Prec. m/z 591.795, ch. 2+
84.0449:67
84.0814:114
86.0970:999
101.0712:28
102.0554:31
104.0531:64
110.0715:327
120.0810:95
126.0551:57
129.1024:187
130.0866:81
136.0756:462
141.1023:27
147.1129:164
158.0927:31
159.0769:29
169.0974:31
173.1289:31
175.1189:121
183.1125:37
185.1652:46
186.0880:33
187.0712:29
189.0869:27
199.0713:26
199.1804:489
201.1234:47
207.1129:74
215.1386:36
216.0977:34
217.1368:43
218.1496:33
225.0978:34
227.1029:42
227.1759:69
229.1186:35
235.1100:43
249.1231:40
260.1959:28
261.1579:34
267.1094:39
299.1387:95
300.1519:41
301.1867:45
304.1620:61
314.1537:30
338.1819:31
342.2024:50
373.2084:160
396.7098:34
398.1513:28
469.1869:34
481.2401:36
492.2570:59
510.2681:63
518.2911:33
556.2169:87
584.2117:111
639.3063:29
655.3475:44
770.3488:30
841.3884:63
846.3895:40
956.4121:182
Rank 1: LIDAMEHPEK
Chance of being right: 0.75
Next best: LLDAMEHPEK - 0.20
Measured neutral mass: 1181.575 Da
Peaks accounted for for the first candidate: 147.1129 (y1); 373.2084 (y3); 510.2681 (y4); 639.3063 (y5); 770.3488 (y6); 841.3884 (y7); 956.4121 (y8); 227.1759 (b2); 342.2024 (b3); 129.1024 (y1-H2O); 130.0866 (y1-NH3); 492.2570 (y4-H2O); 199.1804 (a2); 159.0769 (int(DA-CO)); 187.0712 (int(DA)); 201.1234 (int(ID-CO)); 227.1029 (int(PE)); 229.1186 (int(ID)); 267.1094 (int(EH)); 398.1513 (int(MEH)); 469.1869 (int(AMEH)); 84.0449 (imm E-H2O); 84.0814 (imm K-NH3); 86.0970 (imm L/I); 102.0554 (imm E); 104.0531 (imm M); 110.0715 (imm H)

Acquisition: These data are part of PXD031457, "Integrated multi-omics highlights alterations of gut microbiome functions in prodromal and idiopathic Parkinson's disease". Recorded for this sample: organism: human gut metagenome; material: feces. Digest: trypsin. The measurements were made on Q Exactive HF.